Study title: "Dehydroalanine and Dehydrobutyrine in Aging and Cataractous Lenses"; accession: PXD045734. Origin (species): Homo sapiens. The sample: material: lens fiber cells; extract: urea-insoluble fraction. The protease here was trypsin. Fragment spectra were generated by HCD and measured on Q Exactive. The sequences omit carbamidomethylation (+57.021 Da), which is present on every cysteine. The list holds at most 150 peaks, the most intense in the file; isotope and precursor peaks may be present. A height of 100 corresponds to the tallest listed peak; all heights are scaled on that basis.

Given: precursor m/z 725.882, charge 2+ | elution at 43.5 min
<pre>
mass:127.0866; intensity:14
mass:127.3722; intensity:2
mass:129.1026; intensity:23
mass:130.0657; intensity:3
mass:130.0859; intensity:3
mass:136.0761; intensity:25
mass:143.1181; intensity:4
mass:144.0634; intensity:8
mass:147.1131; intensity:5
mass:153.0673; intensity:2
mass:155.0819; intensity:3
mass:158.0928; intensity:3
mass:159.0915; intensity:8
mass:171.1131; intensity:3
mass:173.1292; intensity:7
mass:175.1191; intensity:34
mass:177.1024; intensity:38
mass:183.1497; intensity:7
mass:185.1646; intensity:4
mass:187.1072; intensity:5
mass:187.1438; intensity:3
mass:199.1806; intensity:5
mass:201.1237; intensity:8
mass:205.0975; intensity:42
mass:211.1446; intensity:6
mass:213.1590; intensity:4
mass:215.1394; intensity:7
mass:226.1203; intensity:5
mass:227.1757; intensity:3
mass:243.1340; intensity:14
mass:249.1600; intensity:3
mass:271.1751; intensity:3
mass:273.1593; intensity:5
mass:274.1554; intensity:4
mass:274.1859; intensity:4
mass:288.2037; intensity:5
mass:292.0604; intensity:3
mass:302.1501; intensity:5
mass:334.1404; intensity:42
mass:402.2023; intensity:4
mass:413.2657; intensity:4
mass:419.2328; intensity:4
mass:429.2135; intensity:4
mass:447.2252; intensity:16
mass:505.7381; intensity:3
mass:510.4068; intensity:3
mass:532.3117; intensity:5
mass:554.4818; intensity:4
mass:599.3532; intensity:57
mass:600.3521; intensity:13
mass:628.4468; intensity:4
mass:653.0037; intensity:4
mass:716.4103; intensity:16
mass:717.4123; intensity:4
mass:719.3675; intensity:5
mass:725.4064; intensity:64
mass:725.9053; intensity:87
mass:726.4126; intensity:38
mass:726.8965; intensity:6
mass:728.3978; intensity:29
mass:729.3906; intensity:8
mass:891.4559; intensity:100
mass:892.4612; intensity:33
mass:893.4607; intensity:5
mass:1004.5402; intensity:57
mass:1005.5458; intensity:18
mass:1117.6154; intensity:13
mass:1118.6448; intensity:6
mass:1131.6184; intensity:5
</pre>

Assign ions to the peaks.
175.12 is y1, 274.19 is y2, 599.35 is y5, 728.40 is y6, 891.46 is y7, 1004.54 is y8, 1117.62 is y9, 205.10 is b2, 334.14 is b3, 447.23 is b4, 158.09 is y1-NH3, 429.21 is b4-H2O, 177.10 is a2, 419.23 is a4, 199.18 is int LL-CO, 215.14 is int EL-CO, 227.18 is int LL, 243.13 is int EL, 136.08 is imm. Y, 600.35 is y5 iso1, 892.46 is y7 iso1, 893.46 is y7 iso2, 1005.55 is y8 iso1

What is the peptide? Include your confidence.
GFELLYQ(deam)PEVVR
P(correct): 99%
Other candidates: n/a

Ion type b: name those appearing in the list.
b2, b3 and b4.